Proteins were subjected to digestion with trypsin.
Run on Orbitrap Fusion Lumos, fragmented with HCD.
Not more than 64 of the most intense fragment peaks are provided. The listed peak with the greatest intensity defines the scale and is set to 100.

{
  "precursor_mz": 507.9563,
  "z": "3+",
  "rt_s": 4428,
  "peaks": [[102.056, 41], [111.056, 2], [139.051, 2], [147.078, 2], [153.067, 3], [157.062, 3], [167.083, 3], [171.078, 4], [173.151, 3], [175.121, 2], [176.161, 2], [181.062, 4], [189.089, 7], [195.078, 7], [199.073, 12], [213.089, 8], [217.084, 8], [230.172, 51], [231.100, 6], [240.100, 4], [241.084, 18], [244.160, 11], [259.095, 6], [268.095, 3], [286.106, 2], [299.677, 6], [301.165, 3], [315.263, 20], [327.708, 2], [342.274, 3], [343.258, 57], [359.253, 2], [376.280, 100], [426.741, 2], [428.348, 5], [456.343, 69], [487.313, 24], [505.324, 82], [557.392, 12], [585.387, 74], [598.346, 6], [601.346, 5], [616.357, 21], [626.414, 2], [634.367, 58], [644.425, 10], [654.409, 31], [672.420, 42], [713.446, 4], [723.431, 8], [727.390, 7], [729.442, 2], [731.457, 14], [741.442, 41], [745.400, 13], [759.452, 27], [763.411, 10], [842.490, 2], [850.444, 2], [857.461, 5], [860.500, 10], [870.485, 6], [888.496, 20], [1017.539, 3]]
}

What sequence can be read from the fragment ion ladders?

A neutral mass of 1520.847 Da follows from the precursor at m/z 507.9563 with charge 3+.

The y series goes from the C-terminus, and its starting value is water plus a proton (19.018):
y1 376.280: +357.262 = K(+229.16)
y2 505.324: +129.044 = E
y3 634.367: +129.043 = E
y4 763.411: +129.044 = E
y5 850.444: +87.033 = S
Delta (MH+ - last y): 671.41 = a stretch that the mass alone does not identify

Take a proton (1.007) as the start and read the b series from the N-terminus:
b1 343.258: +342.251 = L/I with the terminal +229.16
b2 456.343: +113.085 = L/I
b3 585.387: +129.044 = E
b4 672.420: +87.033 = S
b5 759.452: +87.032 = S
b6 888.496: +129.044 = E
b7 1017.539: +129.043 = E
Between the last b ion and the whole peptide (MH+ - H2O): 486.30 = possibly E + K(+229.16)

The match is the peptide (+229.16)-ILESSEEEK(+229.16). Its calculated mass is 1520.834 Da. Telling L from I takes more than these masses.

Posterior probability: 0.99
Ions assigned: [(376.280, "y1 +K(+229.16)"), (505.324, "y2 +E"), (634.367, "y3 +E"), (763.411, "y4 +E"), (850.444, "y5 +S"), (343.258, "b1 +(+229.16)-I"), (456.343, "b2 +L"), (585.387, "b3 +E"), (672.420, "b4 +S"), (759.452, "b5 +S"), (888.496, "b6 +E"), (1017.539, "b7 +E"), (359.253, "y1-NH3"), (487.313, "y2-H2O"), (244.160, "y2-H2O++"), (616.357, "y3-H2O"), (745.400, "y4-H2O"), (654.409, "b4-H2O"), (741.442, "b5-H2O"), (870.485, "b6-H2O"), (315.263, "a1"), (428.348, "a2"), (557.392, "a3"), (644.425, "a4"), (731.457, "a5"), (860.500, "a6"), (189.089, "internal ES-CO"), (199.073, "internal ES-H2O"), (217.084, "internal ES"), (231.100, "internal EE-CO"), (241.084, "internal EE-H2O"), (259.095, "internal EE"), (102.056, "E immonium"), (230.172, "tag ion")]